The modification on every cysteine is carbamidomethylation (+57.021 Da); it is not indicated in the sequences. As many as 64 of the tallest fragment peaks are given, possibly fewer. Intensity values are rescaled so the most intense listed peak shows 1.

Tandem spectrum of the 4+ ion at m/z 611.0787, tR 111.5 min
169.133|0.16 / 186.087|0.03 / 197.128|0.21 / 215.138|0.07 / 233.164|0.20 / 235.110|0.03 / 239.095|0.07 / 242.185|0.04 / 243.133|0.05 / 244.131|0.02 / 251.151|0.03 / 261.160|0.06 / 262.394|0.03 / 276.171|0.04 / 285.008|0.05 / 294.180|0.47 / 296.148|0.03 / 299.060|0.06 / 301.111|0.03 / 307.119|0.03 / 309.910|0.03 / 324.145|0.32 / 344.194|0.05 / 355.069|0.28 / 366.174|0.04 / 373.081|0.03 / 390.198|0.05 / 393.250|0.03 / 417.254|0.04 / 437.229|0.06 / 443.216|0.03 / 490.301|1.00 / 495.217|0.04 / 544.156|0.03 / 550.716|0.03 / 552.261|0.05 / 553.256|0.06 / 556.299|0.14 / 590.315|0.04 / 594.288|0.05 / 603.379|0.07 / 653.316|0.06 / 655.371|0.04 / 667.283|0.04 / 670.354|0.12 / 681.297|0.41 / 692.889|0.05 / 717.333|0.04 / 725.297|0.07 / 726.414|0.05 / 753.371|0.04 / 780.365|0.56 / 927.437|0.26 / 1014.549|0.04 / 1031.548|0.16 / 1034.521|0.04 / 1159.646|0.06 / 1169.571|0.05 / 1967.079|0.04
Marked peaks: 294.180 [y2 +FK]; 393.250 [y3 +V]; 197.128 [y3++]; 490.301 [y4 +P]; 603.379 [y5 +I]; 1031.548 [y9]; 1159.646 [y10 +K]; 324.145 [b2 +WH]; 437.229 [b3 +L]; 552.261 [b4 +D]; 681.297 [b5 +E]; 780.365 [b6 +V]; 927.437 [b7 +F]; 1169.571 [b9 +LE]; 276.171 [y2-H2O]; 296.148 [a2]; 186.087 [internal GQ]; 215.138 [internal LE-CO]; 233.164 [internal FL-CO]; 242.185 [internal LK]; 243.133 [internal LE]; 244.131 [internal KD]; 251.151 [internal HL]; 261.160 [internal FL]; 344.194 [internal PVF]; 366.174 [internal HLD]; 495.217 [internal HLDE]
Best match: WHLDEVFLELKDGQQIPVFK (0.99)
Modifications: none
Calculated mass: 2440.2791 Da
Precursor error: +2.7 ppm
Bonds covered: 13 of 19
Protein: Cytochrome c oxidase assembly factor 1 homolog (COA1, Q9GZY4)
Protein positions: 115-134
Protein's organism: Homo sapiens
Neutral mass: 2440.286 Da

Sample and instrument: The material is from Homo sapiens. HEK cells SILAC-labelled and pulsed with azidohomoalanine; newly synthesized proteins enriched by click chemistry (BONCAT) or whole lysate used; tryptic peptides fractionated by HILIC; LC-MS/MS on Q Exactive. The sample: material: cultured cells; fraction: HILIC fraction 12. Digestion: trypsin. Ions fragmented via HCD.